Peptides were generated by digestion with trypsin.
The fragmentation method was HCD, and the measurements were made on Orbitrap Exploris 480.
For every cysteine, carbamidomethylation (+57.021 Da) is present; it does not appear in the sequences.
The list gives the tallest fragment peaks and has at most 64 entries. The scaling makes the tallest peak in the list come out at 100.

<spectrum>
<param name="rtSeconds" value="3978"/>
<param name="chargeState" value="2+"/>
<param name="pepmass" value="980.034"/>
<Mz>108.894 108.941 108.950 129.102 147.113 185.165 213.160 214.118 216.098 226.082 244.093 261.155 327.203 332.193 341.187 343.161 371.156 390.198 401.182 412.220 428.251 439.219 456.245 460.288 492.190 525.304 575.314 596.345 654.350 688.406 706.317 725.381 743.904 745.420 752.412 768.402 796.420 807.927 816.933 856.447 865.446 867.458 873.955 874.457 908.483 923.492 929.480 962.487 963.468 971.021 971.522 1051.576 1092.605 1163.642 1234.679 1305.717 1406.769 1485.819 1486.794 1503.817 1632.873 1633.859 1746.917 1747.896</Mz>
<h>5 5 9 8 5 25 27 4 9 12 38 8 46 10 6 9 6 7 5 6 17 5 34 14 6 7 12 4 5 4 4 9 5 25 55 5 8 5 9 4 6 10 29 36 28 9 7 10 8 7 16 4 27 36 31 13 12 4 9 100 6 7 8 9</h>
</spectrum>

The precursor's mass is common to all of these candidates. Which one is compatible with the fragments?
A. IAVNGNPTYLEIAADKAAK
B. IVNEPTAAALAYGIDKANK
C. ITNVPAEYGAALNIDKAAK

Answer: B
Matched b and y ion counts: 2 for A, 28 for B and 7 for C.

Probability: 0.99
Labelled peaks:
- y1-H2O, 129.102
- y1, 147.113
- a2, 185.165
- b2, 213.160
- internal VN, 214.118
- internal NE-CO, 216.098
- internal NE-H2O, 226.082
- internal NE, 244.093
- y2, 261.155
- b3, 327.203
- y3, 332.193
- internal VNE, 343.161
- internal PTAAA, 412.220
- a4, 428.251
- b4-NH3, 439.219
- b4, 456.245
- y4, 460.288
- internal PTAAAL, 525.304
- y5, 575.314
- b6, 654.350
- y6, 688.406
- b7, 725.381
- y15-NH3++, 743.904
- y7, 745.420
- y15++, 752.412
- b8, 796.420
- y16-H2O++, 807.927
- y16++, 816.933
- y17-NH3++, 865.446
- b9, 867.458
- y17++, 873.955
- y17++ isotope, 874.457
- y8, 908.483
- y18++, 923.492
- y9-NH3, 962.487
- precursor-H2O++, 971.021
- precursor-NH3++, 971.522
- b11, 1051.576
- y10, 1092.605
- y11, 1163.642
- y12, 1234.679
- y13, 1305.717
- y14, 1406.769
- y15-H2O, 1485.819
- y15-NH3, 1486.794
- y15, 1503.817
- y16, 1632.873
- y17, 1746.917